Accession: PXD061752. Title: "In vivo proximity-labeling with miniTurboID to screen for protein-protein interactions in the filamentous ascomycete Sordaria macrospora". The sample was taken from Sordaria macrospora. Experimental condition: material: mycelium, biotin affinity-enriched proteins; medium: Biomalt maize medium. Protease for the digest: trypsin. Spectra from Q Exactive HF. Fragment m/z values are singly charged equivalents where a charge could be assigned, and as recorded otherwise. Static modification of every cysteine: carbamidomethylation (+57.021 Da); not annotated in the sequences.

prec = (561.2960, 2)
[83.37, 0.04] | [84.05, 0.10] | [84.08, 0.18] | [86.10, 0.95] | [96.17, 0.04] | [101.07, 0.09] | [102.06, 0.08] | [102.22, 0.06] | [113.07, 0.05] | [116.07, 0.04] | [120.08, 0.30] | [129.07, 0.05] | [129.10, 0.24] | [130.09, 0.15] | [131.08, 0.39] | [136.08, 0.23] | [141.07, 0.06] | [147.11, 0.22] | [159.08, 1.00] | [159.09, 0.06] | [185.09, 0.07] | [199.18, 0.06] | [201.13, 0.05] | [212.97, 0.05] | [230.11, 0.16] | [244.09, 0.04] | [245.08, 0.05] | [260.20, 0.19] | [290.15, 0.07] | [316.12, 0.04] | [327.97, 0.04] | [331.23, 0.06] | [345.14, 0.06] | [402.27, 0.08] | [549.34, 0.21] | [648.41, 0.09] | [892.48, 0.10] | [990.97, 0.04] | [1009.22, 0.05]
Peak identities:
  147.11 y1 +K
  260.20 y2 +L
  331.23 y3 +A
  402.27 y4 +A
  549.34 y5 +F
  648.41 y6 +V
  892.48 y8 +DE
  159.08 b2 +TG
  230.11 b3 +A
  345.14 b4 +D
  129.10 y1-H2O
  130.09 y1-NH3
  141.07 b2-H2O
  131.08 a2
  101.07 int. GA-CO
  129.07 int. GA
  244.09 int. GAD
  245.08 int. DE
  290.15 int. FAA
  84.05 E-H2O immonium
  84.08 K-NH3 immonium
  86.10 L/I immonium
  102.06 E immonium
  120.08 F immonium
Interpretation: TGADEVFAALK
ID confidence: 99%
Elemental formula: C50H80N12O17
Monoisotopic mass: 1120.5764 Da
Matched intensity: 84%
Species: Sordaria macrospora